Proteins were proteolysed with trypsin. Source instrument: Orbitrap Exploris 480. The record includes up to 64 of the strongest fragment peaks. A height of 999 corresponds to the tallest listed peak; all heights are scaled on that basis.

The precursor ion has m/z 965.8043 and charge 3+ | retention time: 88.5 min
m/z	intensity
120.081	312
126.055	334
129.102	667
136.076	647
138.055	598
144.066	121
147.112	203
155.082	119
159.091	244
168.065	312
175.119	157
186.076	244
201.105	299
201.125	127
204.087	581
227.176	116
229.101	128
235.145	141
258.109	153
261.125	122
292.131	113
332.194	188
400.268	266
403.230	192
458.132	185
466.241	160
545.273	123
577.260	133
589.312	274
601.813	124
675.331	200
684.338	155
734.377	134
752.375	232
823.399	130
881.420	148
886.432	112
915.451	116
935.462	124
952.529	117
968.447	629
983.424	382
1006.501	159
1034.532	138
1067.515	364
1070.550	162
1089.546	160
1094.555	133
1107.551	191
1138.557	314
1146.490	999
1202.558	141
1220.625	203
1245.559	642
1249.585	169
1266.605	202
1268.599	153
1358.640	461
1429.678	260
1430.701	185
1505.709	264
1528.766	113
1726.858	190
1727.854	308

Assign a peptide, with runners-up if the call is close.
* KVGGGYGSTQATIM[+15.9949]VYQAVSEYWANAK	99%

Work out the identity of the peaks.
129.102 y1-H2O+
136.076 immonium Y
968.447 y8+
1067.515 y9+
1138.557 y10+
589.312 y5+
1429.678 y12+
159.091 immonium W
752.375 y6+
147.112 y1+
1220.625 b13+
1266.605 y11+
675.331 b14-H2O++
403.230 y4+
1107.551 b12+
332.194 y3+
1249.585 y11-NH3+
1089.546 b12-H2O+
1006.501 b11+
684.338 b14++
1268.599 y23-H2O++
881.420 y7+
201.125 y2-NH3+
935.462 b10+
601.813 b13-H2O++
545.273 b6-NH3+
1528.766 y13+
886.432 y15-NH3++

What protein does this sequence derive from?
NTR domain-containing protein (A0A8C4F0G1), residues 63 to 89.